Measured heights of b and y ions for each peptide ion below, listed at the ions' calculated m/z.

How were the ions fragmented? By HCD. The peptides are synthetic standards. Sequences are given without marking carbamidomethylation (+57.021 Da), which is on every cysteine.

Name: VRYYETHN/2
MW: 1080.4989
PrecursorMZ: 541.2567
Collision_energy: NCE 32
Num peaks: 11
133.061 100 y1
256.177 80 b2
270.120 280 y2
371.167 140 y3
406.701 20 b6^2
475.230 240 b7^2
582.303 80 b4
711.346 549 b5
812.394 999 b6
826.337 60 y6
949.453 90 b7

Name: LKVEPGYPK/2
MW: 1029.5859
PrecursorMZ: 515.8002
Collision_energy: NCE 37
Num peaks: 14
147.113 100 y1
242.186 190 b2
244.166 939 y2
341.255 100 b3
407.229 90 y3
459.258 140 y8^2
464.250 50 y4
470.297 30 b4
561.303 999 y5
624.372 10 b6
690.346 150 y6
787.435 20 b7
789.414 350 y7
917.509 40 y8

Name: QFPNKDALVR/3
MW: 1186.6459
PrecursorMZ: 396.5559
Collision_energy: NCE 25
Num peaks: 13
175.119 100 y1
194.139 20 y3^2
274.187 200 y2
276.134 40 b2
351.219 70 y6^2
387.271 200 y3
408.240 200 y7^2
456.767 999 y8^2
458.309 310 y4
530.301 80 y9^2
573.336 350 y5
701.430 120 y6
815.473 70 y7

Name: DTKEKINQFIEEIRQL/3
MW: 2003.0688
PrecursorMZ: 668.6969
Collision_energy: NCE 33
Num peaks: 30
132.102 70 y1
217.082 140 b2
260.160 30 y2
345.177 40 b3
358.203 10 b6^2
415.224 70 b7^2
416.262 190 y3
450.761 30 y7^2
474.219 110 b4
479.254 80 b8^2
529.346 350 y4
552.788 130 b9^2
602.314 40 b5
609.330 30 b10^2
658.388 340 y5
673.851 10 b11^2
715.398 70 b6
738.372 10 b12^2
765.936 40 y12^2
787.431 999 y6
829.441 40 b7
830.457 70 y13^2
872.965 10 b14^2
894.504 70 y14^2
900.515 480 y7
957.500 40 b8
1047.583 160 y8
1104.568 30 b9
1175.642 20 y9
1289.685 10 y10

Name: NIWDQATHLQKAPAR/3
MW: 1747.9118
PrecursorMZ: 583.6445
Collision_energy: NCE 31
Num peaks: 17
175.119 40 y1
228.134 170 b2
343.209 80 y3
414.246 70 y4
460.775 40 y8^2
511.299 50 y9^2
542.341 60 y5
546.817 70 y10^2
610.847 150 y11^2
668.360 370 y12^2
670.399 90 y6
752.389 50 b13^2
761.400 999 y13^2
783.484 60 y7
920.542 50 y8
1021.590 30 y9
1092.627 20 y10

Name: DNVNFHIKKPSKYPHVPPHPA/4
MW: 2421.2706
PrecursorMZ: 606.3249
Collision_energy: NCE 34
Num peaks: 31
187.108 999 y2
230.077 440 b2
259.640 30 y5^2
324.167 90 y3
329.146 40 b3
377.703 30 y7^2
421.219 40 y4
426.230 100 y8^2
442.903 20 y12^3
443.188 10 b4
470.261 20 b12^3
507.761 10 y9^2
518.272 470 y5
548.799 20 b9^2
571.809 20 y10^2
597.325 40 b10^2
611.681 30 y16^3
615.325 20 y11^2
617.341 60 y6
660.704 30 y17^3
663.851 60 y12^2
698.718 60 y18^3
727.316 20 b6
727.899 20 y13^2
731.741 40 y19^3
754.399 20 y7
778.415 10 b20^3
791.946 10 y14^2
840.400 20 b7
851.452 50 y8
953.010 10 b16^2

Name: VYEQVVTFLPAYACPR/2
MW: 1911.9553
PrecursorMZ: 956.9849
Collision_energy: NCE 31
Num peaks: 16
175.119 80 y1
263.139 250 b2
272.172 80 y2
392.182 130 b3
503.239 50 y4
520.240 340 b4
619.309 200 b5
666.303 40 y5
718.377 40 b6
834.393 999 y7
947.477 450 y8
1094.545 340 y9
1195.593 899 y10
1294.661 839 y11
1393.730 180 y12
1521.788 60 y13

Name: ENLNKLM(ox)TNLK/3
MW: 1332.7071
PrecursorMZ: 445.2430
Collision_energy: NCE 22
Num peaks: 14
147.113 40 y1
244.093 50 b2
260.197 20 y2
311.665 30 y5^2
368.207 110 y6^2
374.240 30 y3
432.255 440 y7^2
475.287 200 y4
489.276 999 y8^2
545.818 619 y9^2
599.315 10 b5
602.840 100 y10^2
622.323 170 y5
735.407 60 y6

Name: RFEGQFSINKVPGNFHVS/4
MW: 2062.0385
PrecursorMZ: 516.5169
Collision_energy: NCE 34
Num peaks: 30
106.050 40 y1
205.118 40 y2
304.177 180 b2
309.653 30 b5^2
342.177 160 y3
379.185 190 y7^2
383.188 10 b6^2
426.704 30 b7^2
433.219 360 b3
489.246 80 y4
490.241 450 b4
492.767 20 y9^2
549.788 110 y10^2
603.289 40 y5
604.315 30 b10^2
606.330 40 y11^2
618.299 999 b5
636.320 20 y17^3
649.846 100 y12^2
653.849 50 b11^2
660.310 100 y6
723.380 40 y13^2
757.363 889 y7
765.368 140 b6
852.400 80 b7
856.431 130 y8
965.484 40 b8
984.526 30 y9
1079.527 50 b9
1098.569 20 y10

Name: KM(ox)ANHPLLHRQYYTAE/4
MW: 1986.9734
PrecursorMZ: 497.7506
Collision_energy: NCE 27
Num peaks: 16
148.060 999 y1
219.098 220 y2
299.642 20 b5^2
404.710 70 b7^2
448.244 40 b11^3
461.252 60 b8^2
502.598 150 b12^3
556.952 330 b13^3
590.635 709 b14^3
598.277 130 b5
614.314 370 b15^3
695.859 30 y11^2
753.393 50 b12^2
834.925 90 b13^2
856.929 30 y14^2
885.449 110 b14^2

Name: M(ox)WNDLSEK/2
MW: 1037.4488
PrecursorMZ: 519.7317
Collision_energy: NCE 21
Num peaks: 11
147.113 150 y1
276.155 100 y2
334.122 350 b2
363.187 200 y3
448.165 50 b3
476.271 200 y4
563.192 150 b4
591.298 200 y5
676.276 100 b5
705.341 999 y6
891.421 250 y7

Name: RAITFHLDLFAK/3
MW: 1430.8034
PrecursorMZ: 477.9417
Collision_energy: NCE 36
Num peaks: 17
147.113 120 y1
218.150 100 y2
341.230 30 b3
363.706 220 b6^2
365.218 60 y3
420.248 60 b7^2
422.240 30 y7^2
442.277 100 b4
477.761 999 b8^2
534.303 80 b9^2
589.346 390 b5
593.329 50 y5
607.838 10 b10^2
706.413 60 y6
726.405 70 b6
843.472 10 y7
954.516 30 b8

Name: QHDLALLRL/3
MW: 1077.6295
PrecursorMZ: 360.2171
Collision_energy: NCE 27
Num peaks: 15
132.102 40 y1
201.147 10 y3^2
247.622 10 b4^2
257.689 50 y4^2
266.125 60 b2
288.203 250 y2
381.152 190 b3
401.287 999 y3
494.236 280 b4
514.371 779 y4
565.273 230 b5
585.408 140 y5
678.357 10 b6
698.492 20 y6
813.519 20 y7

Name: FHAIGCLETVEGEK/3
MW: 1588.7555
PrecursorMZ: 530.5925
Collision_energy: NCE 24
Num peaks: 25
147.113 40 y1
276.155 20 y2
281.148 30 y5^2
285.135 100 b2
331.671 90 y6^2
333.177 170 y3
343.658 190 b6^2
356.172 60 b3
396.193 20 y7^2
400.200 120 b7^2
452.735 40 y8^2
462.219 270 y4
464.721 90 b8^2
469.256 80 b4
515.245 70 b9^2
526.277 80 b5
561.288 260 y5
662.336 999 y6
686.308 769 b6
721.851 10 y13^2
791.378 559 y7
799.392 250 b7
904.462 90 y8
928.435 100 b8
1029.482 20 b9